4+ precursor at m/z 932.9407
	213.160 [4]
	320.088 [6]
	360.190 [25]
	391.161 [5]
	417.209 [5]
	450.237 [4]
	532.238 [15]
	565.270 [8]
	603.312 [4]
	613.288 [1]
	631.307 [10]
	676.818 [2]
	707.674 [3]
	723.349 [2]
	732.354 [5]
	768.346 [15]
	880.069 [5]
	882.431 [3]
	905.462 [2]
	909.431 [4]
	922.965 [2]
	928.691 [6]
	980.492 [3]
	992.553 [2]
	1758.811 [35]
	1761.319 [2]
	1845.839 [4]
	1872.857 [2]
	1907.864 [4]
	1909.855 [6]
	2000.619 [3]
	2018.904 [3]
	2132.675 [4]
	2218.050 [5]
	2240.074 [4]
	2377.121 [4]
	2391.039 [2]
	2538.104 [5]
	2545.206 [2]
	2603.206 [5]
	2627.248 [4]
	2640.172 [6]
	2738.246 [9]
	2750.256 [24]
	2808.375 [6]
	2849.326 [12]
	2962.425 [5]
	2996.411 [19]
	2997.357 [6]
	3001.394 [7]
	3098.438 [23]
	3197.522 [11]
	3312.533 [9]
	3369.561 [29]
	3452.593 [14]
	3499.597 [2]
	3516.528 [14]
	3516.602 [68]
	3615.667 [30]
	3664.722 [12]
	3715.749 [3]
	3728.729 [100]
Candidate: IVM(+15.99)GDVTPASDLHHPFHLHGYDFFVIAMDQFR (firm, 99%)
PTMs: oxidation on M3; Molecular formula: C172H246N44O46S2; Precursor mass error: -9.8 ppm; Intensity explained: 76%; Bonds covered: 17 of 31; Protein: Laccase BP76 (A0A0S3AND7); Observed mass: 3727.734 Da; Cleavage: one end was not made by the enzyme; Stretches of unproven order: P8-D11, L12-H13, P15-H19, G20-F23, A27-M28, Q30-R32
Assignments:
450.24	y3
565.27	y4
2240.07	y18
2377.12	y19
2627.25	y21
2997.36	y25
3098.44	y26
3197.52	y27
3312.53	y28
3369.56	y29
3516.60	y30
1758.81	y30++
3615.67	y31
213.16	b2
360.19	b3
417.21	b4
532.24	b5
631.31	b6
732.35	b7
676.82	b13++
707.67	b19+++
2603.21	b23
2750.26	b24
2849.33	b25
2962.43	b26
3452.59	y30-CH4SO
3499.60	y30-NH3
613.29	b6-H2O
882.43	b9-H2O
603.31	a6
928.69	precursor-NH3++++
3728.73	precursor
320.09	M(+15.99)GD internal
391.16	DQF internal

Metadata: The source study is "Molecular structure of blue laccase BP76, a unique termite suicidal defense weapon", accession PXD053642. The biological source of the sample is Neocapritermes taracua. Proteins were cut into peptides with trypsin. What were the spectra measured on? timsTOF SCP.